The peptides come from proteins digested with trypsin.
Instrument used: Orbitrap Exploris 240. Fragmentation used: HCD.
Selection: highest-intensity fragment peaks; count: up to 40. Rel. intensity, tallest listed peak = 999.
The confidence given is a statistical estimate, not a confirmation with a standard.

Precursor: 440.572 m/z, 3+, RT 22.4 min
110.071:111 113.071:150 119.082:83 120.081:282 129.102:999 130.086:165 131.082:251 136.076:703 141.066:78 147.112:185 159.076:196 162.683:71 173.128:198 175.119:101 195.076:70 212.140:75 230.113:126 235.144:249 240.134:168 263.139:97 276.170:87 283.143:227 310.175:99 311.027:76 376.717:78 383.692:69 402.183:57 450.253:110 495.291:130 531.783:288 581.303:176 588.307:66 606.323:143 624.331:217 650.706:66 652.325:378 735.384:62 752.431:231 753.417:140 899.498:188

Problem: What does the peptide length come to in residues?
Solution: Residue count: 11.

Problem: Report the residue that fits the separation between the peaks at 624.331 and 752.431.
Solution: A difference of 128.100 is observed; it matches lysine (K), residue mass 128.095.

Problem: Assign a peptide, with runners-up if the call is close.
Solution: {"GTVYFKEGKYK": "99%"}

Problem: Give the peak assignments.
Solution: 129.102 (y1-H2O+); 136.076 (Imm-Y); 531.783 (y8++); 120.081 (Imm-F); 131.082 (a2+); 235.144 (int VY-CO); 752.431 (y6+); 624.331 (y5+); 159.076 (b2+); 899.498 (y7+); 147.112 (y1+); 240.134 (b3-H2O+); 130.086 (y1-NH3+); 606.323 (y5-H2O+); 495.291 (y4+); 450.253 (y7++); 310.175 (y2+); 263.139 (int VY); 276.170 (int FK); 141.066 (b2-H2O+); 376.717 (y6++)

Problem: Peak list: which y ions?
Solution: y1, y2, y4, y5, y6, y7 and y8.

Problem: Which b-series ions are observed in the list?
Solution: b2.

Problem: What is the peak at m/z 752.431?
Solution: The peak at m/z 752.431 is assigned to y6+, which represents the last 6 residues (KEGKYK), charge 1+.